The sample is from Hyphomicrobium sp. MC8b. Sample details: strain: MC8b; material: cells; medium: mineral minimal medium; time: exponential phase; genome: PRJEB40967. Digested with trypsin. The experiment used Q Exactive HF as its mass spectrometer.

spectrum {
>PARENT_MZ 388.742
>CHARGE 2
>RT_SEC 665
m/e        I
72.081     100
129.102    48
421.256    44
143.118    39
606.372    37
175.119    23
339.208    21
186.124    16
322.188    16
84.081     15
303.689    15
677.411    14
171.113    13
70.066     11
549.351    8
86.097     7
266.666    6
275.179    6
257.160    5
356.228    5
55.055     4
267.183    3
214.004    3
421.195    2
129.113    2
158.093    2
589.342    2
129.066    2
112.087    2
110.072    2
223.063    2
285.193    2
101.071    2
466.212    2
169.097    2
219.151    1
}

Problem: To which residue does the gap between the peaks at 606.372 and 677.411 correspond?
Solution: The residue matching the gap of 71.039 is alanine (A), residue mass 71.037.

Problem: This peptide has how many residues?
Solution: 7 residues in total.

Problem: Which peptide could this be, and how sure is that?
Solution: VAGKVFR (0.99)

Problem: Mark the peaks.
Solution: imm. V (72.081); imm. K-NH3 (84.081); internal AG-CO (101.071); imm. R-NH3 (112.087); internal AG (129.066); imm. R (129.113); a2 (143.118); y1-NH3 (158.093); b2 (171.113); y1 (175.119); internal GK (186.124); internal AGK (257.160); y4-NH3^2 (266.666); y4^2 (275.179); internal GKV (285.193); y5^2 (303.689); y2 (322.188); y6^2 (339.208); b4 (356.228); y3 (421.256); y4 (549.351); y5-NH3 (589.342); y5 (606.372); y6 (677.411)

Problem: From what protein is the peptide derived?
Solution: Serine--glyoxylate aminotransferase (SAMN04488557_3114, A0A1I7NRR5, Hyphomicrobium facile), residues 337 to 343 (not unique: other genes encoding it, 1).

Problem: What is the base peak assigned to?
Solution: The signal at m/z 72.081 is annotated imm. V: the immonium ion of valine.

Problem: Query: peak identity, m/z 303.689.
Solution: The signal at m/z 303.689 is annotated y5^2: the last 5 residues (GKVFR), charge 2+.

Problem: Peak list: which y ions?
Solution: y1, y2, y3, y4, y5 and y6.